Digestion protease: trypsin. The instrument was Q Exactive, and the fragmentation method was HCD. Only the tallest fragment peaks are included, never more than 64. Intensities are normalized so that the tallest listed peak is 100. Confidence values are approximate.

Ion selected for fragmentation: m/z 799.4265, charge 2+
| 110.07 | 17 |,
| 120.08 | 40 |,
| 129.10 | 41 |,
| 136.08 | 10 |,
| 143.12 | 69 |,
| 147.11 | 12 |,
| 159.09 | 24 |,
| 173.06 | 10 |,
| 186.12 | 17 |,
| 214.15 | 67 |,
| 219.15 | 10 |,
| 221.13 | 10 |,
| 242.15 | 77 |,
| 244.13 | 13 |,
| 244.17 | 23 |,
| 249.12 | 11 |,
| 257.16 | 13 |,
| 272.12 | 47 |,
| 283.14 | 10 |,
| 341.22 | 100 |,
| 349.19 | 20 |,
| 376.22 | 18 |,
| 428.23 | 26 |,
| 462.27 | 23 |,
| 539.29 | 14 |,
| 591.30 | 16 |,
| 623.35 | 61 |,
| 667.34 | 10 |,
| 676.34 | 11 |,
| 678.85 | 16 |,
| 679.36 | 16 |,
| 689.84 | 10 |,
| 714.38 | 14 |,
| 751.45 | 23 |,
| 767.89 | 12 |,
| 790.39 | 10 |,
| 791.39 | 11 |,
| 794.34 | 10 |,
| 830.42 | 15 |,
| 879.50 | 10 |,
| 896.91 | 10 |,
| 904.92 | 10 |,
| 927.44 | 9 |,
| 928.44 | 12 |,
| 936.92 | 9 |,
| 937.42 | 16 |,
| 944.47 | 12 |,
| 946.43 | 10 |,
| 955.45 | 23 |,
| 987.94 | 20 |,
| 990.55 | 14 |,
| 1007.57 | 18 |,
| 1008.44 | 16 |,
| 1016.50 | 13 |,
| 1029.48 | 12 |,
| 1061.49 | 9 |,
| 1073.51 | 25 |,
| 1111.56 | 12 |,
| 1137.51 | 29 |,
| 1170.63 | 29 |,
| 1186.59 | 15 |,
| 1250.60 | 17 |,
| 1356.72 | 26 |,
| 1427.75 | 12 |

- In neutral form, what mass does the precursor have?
  First m/z − 1.00728, then × 2: 1596.838 Da.

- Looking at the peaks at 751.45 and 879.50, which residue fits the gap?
  The gap is 128.05, which matches glutamine (Q), residue mass 128.06.

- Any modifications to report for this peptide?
  Yes. Mods: carbamidomethylation on the N-terminus.

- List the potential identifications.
  - [+57.0215]-LSWFQQKPGQPPK - strong, 90%

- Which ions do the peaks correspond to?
  147.11 -> y1; 244.17 -> y2; 341.22 -> y3; 623.35 -> y6; 751.45 -> y7; 879.50 -> y8; 1007.57 -> y9; 1427.75 -> y12; 714.38 -> y12++; 129.10 -> y1-H2O; 1111.56 -> b9-H2O; 143.12 -> a1; 283.14 -> int(PGQ); 120.08 -> Imm-F; 159.09 -> Imm-W

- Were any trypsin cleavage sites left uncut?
  No, none.